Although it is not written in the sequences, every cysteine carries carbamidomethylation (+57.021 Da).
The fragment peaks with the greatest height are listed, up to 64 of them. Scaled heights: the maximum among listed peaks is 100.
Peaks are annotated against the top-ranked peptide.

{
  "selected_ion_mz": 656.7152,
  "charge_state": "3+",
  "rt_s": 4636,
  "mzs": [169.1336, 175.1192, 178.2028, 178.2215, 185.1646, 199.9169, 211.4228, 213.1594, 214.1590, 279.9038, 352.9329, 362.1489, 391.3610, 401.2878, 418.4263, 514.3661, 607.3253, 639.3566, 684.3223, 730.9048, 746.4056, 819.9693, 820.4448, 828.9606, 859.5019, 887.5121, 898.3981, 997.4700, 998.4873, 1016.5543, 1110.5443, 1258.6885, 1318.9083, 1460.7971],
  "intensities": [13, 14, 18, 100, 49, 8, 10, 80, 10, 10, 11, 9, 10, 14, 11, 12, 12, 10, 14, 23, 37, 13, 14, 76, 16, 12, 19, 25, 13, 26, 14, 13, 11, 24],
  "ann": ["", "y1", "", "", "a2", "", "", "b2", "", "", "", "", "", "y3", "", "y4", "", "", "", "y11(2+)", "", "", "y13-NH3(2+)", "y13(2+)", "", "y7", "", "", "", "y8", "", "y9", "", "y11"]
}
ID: VLVPVTTK[+114.0429]ENMQILLR
Confidence in the match: 0.99
Modifications: a diglycine remnant of ubiquitin on K8
Molecular formula: C87H154N24O25S
Calculated monoisotopic mass: 1967.1238 Da
Precursor mass error: +0.0 ppm
Intensity explained: 48%
From protein: Chaperone Ric-8B (RIC8B, Q9NVN3)
Taxon: Homo sapiens

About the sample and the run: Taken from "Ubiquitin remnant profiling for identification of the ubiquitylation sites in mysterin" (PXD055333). This sample is of Homo sapiens origin. Sample details: strain: HEK293T; material: cells; genotype: mysterin RING finger mutant (H4014N) overexpression; extract: K-ε-GG ubiquitin remnant peptide enrichment. The peptides result from digestion with trypsin. Acquisition details: instrument Orbitrap Fusion Lumos, fragmentation HCD.